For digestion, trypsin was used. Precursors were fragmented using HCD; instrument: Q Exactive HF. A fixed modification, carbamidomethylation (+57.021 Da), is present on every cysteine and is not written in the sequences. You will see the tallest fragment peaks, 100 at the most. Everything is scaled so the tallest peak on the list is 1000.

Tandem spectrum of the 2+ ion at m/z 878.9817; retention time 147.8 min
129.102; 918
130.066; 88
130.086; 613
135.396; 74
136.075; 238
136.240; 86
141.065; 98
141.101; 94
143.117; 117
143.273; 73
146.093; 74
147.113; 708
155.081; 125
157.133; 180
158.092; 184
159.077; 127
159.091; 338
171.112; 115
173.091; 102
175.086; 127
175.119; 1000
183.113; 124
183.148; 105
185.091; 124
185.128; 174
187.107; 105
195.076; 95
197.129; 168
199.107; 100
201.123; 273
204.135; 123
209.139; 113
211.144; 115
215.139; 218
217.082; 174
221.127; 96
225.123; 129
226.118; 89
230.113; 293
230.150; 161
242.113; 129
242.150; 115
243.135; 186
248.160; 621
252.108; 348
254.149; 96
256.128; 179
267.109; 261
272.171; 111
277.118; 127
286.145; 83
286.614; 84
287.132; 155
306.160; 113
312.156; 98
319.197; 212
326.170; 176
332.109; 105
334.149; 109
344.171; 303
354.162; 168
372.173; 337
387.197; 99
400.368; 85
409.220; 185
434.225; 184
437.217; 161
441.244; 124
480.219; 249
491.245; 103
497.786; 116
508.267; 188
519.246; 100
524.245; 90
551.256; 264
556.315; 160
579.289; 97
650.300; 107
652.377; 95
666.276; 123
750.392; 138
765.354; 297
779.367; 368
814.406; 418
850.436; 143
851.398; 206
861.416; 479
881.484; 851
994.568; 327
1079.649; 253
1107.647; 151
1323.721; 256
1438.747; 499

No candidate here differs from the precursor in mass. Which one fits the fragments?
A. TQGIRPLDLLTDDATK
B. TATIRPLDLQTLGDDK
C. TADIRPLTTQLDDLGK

Chosen: A (TQGIRPLDLLTDDATK).

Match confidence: firm, 99%
Peak annotations: y1 147.113, y2 248.160, y3 319.197, y4 434.225, y6 650.300, b2 230.113, b3 287.132, b5 556.315, b8 881.484, b8^2+ 441.244, b9 994.568, b9^2+ 497.786, b10 1107.647, b12 1323.721, b13 1438.747, y1-H2O 129.102, y1-NH3 130.086, y2-H2O 230.150, a10 1079.649, int(PLD) 326.170, int(TDD) 332.109